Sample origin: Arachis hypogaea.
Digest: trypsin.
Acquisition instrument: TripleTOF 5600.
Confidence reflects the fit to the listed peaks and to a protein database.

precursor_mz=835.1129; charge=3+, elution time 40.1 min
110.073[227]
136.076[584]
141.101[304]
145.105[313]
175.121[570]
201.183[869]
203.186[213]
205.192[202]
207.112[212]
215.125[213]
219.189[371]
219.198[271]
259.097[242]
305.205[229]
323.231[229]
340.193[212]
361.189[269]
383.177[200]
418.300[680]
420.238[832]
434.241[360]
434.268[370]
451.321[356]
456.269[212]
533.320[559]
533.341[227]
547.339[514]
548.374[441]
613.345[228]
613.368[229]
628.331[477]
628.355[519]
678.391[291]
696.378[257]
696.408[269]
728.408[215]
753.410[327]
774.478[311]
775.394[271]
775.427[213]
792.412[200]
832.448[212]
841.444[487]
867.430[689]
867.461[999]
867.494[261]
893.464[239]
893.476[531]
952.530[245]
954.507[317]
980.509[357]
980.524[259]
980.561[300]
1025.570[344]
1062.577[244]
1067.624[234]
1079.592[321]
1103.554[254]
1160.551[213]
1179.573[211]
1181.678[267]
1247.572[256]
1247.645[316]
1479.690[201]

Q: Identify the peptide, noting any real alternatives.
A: (+304.21)-DLYGNIVLSGGSTM(+15.99)FPGIADR
Probability: 0.99

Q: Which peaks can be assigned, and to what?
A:
| m/z | ion |
|---|---|
| 867.461 | b5 |
| 420.238 | b1 |
| 867.430 | y17-17^2 |
| 136.076 | Y immonium |
| 175.121 | y1 |
| 533.320 | b2 |
| 628.331 | y6 |
| 753.410 | b4 |
| 1079.592 | b7 |
| 775.394 | y7 |
| 361.189 | y3 |
| 980.524 | b6 |
| 696.378 | b3 |
| 952.530 | a6 |
| 1062.577 | b7-17 |